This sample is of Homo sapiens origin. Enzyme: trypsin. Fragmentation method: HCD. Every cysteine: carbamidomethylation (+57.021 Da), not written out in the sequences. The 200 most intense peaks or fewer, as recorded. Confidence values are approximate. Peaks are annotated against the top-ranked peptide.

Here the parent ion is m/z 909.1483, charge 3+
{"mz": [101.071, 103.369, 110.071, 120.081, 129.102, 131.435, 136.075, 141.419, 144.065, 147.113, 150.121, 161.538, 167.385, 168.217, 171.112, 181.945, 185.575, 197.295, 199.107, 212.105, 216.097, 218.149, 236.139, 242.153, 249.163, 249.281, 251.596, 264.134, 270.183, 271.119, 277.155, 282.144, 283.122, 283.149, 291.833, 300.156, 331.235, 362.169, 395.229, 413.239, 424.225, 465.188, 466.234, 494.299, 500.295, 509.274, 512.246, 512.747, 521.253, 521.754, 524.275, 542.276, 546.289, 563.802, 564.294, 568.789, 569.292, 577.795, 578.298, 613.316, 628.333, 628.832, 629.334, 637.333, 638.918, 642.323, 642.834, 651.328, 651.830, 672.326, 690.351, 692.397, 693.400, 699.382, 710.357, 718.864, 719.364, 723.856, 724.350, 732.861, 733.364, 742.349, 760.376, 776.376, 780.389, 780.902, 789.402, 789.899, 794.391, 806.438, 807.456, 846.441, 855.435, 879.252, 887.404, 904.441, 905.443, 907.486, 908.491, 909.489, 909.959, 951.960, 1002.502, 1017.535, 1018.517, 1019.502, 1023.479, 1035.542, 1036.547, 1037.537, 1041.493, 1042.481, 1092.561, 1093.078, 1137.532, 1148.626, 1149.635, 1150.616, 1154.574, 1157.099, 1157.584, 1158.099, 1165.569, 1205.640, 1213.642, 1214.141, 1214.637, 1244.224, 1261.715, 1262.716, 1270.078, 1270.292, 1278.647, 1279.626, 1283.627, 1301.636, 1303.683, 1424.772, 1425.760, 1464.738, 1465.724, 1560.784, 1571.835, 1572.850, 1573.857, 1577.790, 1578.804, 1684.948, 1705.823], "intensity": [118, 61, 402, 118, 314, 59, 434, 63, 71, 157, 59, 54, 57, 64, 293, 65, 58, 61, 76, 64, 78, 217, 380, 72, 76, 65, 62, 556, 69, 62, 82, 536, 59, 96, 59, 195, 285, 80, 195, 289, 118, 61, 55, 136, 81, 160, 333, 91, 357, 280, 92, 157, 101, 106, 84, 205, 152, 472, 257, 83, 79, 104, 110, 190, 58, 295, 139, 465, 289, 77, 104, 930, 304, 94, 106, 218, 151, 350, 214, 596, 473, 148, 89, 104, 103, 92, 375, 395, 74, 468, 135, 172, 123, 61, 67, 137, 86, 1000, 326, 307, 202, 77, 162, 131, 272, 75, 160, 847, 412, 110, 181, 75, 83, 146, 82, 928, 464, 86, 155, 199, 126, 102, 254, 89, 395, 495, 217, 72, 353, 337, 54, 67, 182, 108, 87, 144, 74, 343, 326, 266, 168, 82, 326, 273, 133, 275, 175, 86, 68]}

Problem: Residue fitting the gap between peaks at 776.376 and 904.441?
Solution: The distance between the peaks is 128.065, which fits the residue mass of glutamine (Q), 128.059.

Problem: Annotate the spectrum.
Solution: 101.071 [imm(Q)]; 110.071 [imm(H)]; 120.081 [imm(F)]; 129.102 [y1-H2O]; 136.075 [imm(Y)]; 144.065 [a1]; 147.113 [y1]; 171.112 [PT-CO internal]; 199.107 [PT internal]; 216.097 [TN internal]; 218.149 [y2]; 277.155 [YL internal]; 282.144 [b2-H2O]; 283.149 [b2-H2O isotope]; 300.156 [b2]; 331.235 [y3]; 362.169 [PTY internal]; 395.229 [b3-H2O]; 413.239 [b3]; 424.225 [LFY internal]; 494.299 [y4]; 509.274 [y9-H2O++]; 512.246 [b8-H2O++]; 512.747 [b8-H2O++ isotope]; 521.253 [b8++]; 521.754 [b8++ isotope]; 524.275 [b4-H2O]; 542.276 [b4]; 546.289 [PTYLA internal]; 568.789 [b9-H2O++]; 569.292 [b9-H2O++ isotope]; 577.795 [b9++]; 578.298 [b9++ isotope]; 613.316 [b5]; 642.323 [b10-H2O++]; 651.328 [b10++]; 651.830 [b10++ isotope]; 692.397 [y6]; 693.400 [y6 isotope]; 723.856 [b11-H2O++]; 732.861 [b11++]; 733.364 [b11++ isotope]; 776.376 [b6]; 780.389 [b12-H2O++]; 780.902 [b12-NH3++]; 789.402 [b12++]; 789.899 [b12++ isotope]; 806.438 [y7]; 887.404 [b7-NH3]; 904.441 [b7]; 905.443 [b7 isotope]; 907.486 [y8]; 908.491 [y8 isotope]; 909.489 [y8 2nd isotope]; 1017.535 [b16++]; 1018.517 [y9-NH3]; 1023.479 [b8-H2O]; 1035.542 [y9]; 1036.547 [y9 isotope]; 1041.493 [b8]; 1092.561 [y18++]; 1148.626 [y10]; 1149.635 [y10 isotope]; 1154.574 [b9]; 1157.099 [y19++]; 1213.642 [y20++]; 1214.141 [y20++ isotope]; 1214.637 [y20++ 2nd isotope]; 1261.715 [y11]; 1262.716 [y11 isotope]; 1283.627 [b10-H2O]; 1301.636 [b10]; 1424.772 [y12]; 1560.784 [b12-NH3]; 1571.835 [y13]; 1572.850 [y13 isotope]; 1573.857 [y13 2nd isotope]; 1577.790 [b12]; 1578.804 [b12 isotope]; 1684.948 [y14]

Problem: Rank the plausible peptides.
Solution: (ac)-EKLEAYQHLFYLLQTNPTYLAK (prob. 0.99)